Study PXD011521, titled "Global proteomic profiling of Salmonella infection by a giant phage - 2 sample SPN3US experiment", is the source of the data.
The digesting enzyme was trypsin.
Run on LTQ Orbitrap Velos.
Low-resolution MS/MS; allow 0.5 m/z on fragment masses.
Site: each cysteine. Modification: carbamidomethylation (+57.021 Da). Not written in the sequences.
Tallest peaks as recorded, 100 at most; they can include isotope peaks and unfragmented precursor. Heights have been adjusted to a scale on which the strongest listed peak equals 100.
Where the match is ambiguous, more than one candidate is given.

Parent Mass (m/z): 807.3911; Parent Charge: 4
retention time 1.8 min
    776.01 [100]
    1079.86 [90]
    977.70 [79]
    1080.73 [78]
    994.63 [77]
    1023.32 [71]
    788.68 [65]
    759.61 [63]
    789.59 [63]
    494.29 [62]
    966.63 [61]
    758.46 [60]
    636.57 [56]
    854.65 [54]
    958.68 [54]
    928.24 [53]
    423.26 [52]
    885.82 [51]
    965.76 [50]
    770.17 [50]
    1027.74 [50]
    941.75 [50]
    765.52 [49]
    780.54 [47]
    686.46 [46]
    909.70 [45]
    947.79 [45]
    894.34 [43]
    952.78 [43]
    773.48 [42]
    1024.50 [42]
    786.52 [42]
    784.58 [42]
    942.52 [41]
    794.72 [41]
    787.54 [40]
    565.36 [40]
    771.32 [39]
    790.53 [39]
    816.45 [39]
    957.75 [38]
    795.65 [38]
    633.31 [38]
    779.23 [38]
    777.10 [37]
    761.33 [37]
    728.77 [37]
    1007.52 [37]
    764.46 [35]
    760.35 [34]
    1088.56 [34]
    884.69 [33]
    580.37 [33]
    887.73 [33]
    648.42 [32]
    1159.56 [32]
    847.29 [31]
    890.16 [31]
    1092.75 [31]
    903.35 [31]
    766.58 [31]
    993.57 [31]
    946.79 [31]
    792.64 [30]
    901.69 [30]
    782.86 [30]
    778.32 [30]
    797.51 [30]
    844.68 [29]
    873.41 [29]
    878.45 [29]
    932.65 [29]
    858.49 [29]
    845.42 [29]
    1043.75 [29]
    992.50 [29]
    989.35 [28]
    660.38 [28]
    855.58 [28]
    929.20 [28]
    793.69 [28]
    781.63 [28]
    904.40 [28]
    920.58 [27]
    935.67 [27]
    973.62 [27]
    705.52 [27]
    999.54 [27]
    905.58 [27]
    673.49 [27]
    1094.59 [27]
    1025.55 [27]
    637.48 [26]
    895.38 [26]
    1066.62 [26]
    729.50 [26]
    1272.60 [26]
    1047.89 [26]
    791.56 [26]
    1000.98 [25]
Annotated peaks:
* 423.26 = y3
* 494.29 = y4
* 565.36 = y5
* 636.57 = y6
* 765.52 = y7
* 894.34 = y8
* 1094.59 = y10
* 854.65 = y17 2+
* 928.24 = y18 2+
* 977.70 = y19 2+
* 633.31 = b5
* 858.49 = b7
* 1088.56 = b9
* 1159.56 = b10
* 1272.60 = b11
* 909.70 = b16 2+
* 994.63 = b18 2+
* 1066.62 = b20 2+
* 1023.32 = y9 or b19 2+
* 637.48 = y6 isotope
* 766.58 = y7 isotope
* 895.38 = y8 isotope
First choice: LFQEDPQTEAIVM(+15.99)IGEIGGSAEEEAAAYIK via the M+1 peak
Estimated probability: 90%
Calculated mass: 3224.5435 Da
Matched intensity: 25%
Bonds covered: 16 of 29
Neutral mass: 3225.535 Da (M+1 peak)
Order not fixed by the main ion series: L1-D5, P6-Q7, T8-E9, I14-E16, I17-G18, G19-S20, A21-E22, Y28-K30